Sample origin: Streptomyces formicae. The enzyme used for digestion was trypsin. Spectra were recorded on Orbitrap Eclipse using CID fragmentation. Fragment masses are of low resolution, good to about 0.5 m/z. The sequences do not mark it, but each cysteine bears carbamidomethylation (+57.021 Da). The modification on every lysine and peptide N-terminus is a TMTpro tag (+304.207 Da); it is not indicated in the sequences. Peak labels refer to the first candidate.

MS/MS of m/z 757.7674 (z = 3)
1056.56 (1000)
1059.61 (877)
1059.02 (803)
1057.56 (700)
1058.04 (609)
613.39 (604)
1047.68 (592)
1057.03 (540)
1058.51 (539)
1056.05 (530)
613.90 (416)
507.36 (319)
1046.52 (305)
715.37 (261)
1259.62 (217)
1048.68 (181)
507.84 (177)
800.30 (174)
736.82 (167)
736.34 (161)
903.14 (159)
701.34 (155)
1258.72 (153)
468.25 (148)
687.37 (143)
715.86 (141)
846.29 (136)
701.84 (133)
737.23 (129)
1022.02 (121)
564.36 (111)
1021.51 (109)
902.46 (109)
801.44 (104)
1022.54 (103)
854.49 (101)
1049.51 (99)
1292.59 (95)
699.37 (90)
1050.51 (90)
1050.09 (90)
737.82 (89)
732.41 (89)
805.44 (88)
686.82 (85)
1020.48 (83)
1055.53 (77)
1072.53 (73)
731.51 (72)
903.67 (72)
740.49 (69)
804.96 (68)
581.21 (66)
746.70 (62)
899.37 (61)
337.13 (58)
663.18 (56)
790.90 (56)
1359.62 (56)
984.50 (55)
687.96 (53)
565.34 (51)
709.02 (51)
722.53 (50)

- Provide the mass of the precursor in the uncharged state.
  First m/z − 1.00728, then × 3: 2270.280 Da.

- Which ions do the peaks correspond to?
  * 564.36 = y5
* 663.18 = y6
* 800.30 = y7
* 899.37 = y8
* 1046.52 = y9
* 1258.72 = y11
* 846.29 = y12²⁺
* 902.46 = y13²⁺
* 468.25 = b1
* 507.36 = b3²⁺
* 613.39 = b5²⁺
* 687.37 = b6²⁺
* 736.82 = b7²⁺
* 805.44 = b8²⁺
* 854.49 = b9²⁺
* 1020.48 = b12²⁺
* 565.34 = y5 M+1
* 801.44 = y7 M+1

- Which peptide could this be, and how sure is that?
  1. YIKPDFVHVFANGR, 99%

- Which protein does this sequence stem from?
  Iron-sulfur cluster assembly ATPase protein SufC (KY5_1843c, A0A291Q538), residues 213 to 226 (not unique: other genes encoding it, 1).

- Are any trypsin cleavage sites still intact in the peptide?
  No site was missed.